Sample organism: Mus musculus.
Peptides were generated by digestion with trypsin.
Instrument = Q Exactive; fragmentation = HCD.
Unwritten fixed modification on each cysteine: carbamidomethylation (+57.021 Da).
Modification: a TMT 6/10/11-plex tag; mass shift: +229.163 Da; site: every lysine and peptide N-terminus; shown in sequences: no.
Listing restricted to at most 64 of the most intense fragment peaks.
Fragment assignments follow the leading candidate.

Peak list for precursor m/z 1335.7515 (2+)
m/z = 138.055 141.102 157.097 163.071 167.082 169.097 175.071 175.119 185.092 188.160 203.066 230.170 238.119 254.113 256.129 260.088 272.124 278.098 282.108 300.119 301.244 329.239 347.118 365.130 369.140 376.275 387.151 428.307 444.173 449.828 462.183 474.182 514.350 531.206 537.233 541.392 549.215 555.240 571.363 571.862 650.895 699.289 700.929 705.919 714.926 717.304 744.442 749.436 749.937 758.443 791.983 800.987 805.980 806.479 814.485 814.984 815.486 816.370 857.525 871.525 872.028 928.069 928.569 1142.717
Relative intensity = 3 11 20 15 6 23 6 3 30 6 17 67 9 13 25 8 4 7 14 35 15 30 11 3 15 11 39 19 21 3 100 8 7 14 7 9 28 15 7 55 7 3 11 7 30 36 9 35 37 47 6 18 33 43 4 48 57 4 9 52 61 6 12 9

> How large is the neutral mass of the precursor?
With 1.00728 as the proton mass, (m/z − 1.00728) × 2 = 2669.488 Da.

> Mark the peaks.
y2 (163.071), tag ion (230.170), internal PAS-H2O (238.119), internal SPS-H2O (254.113), internal PAS (256.129), y3-H2O (260.088), internal SPS (272.124), y3 (278.098), internal PSD-H2O (282.108), internal PSD (300.119), a1 (301.244), b1 (329.239), y4-H2O (347.118), y4 (365.130), internal SPSD (387.151), b2 (428.307), y5-H2O (444.173), y5 (462.183), y6-H2O (531.206), b3 (541.392), y6 (549.215), internal PASPSD (555.240), y8-H2O (699.289), y8 (717.304), b11-H2O 2+ (805.980), b11-H2O 2+ isotope (806.479), b11 2+ (814.984), b11 2+ isotope (815.486), y9 (816.370), b12 2+ (871.525), b12 2+ isotope (872.028), b13 2+ (928.069), b13 2+ isotope (928.569), b6 (1142.717)

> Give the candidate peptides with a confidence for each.
VVIKEDGTQSLIIVPASPSDSG
Certainty: almost certain, 99%
Close rivals: none close